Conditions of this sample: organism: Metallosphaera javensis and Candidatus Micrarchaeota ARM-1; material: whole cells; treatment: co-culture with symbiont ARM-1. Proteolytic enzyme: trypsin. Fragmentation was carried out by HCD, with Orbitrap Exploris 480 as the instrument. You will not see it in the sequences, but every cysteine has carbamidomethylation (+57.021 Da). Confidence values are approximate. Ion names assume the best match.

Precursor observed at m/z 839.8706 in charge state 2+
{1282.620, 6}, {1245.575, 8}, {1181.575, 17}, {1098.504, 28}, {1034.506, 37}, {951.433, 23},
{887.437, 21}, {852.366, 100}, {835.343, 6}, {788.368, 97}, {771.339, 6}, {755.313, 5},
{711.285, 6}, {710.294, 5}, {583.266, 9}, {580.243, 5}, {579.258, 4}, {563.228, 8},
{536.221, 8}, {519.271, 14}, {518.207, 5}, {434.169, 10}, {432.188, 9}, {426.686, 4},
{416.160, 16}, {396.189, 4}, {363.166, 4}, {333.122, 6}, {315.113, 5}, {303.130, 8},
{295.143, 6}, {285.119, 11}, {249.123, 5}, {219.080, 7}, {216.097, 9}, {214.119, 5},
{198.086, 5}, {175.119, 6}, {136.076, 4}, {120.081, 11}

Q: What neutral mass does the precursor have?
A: It is 1677.727 Da, since (m/z − 1.00728) × 2 gives that value.

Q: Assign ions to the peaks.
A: 175.119 y1 +R, 583.266 y4 +M[Oxidation]NF, 755.313 y6 +GD, 852.366 y7 +P, 426.686 y7++, 951.433 y8 +V, 1098.504 y9 +F, 1245.575 y10 +F, 219.080 b2 +MS, 333.122 b3 +N, 434.169 b4 +T, 519.271 y4-CH4SO, 788.368 y7-CH4SO, 835.343 y7-NH3, 887.437 y8-CH4SO, 1034.506 y9-CH4SO, 1181.575 y10-CH4SO, 1282.620 y11-CH4SO, 315.113 b3-H2O, 416.160 b4-H2O, 563.228 b5-H2O, 710.294 b6-H2O, 711.285 b6-NH3, 198.086 internal NT-H2O, 216.097 internal NT, 249.123 internal TF, 285.119 internal SNT-H2O, 295.143 internal FF, 303.130 internal SNT, 363.166 internal NTF, 396.189 internal TFF, 120.081 imm(F)

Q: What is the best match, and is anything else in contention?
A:
  MSNTFFVPGDM[Oxidation]NFR | 99%

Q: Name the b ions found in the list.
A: b2, b3 and b4.

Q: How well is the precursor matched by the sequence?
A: The m/z should be 839.8713 in theory, so the error is -0.8 ppm.

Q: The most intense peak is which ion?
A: Assignment for m/z 852.366: y7, i.e. the last 7 residues (PGDMNFR), charge 1+.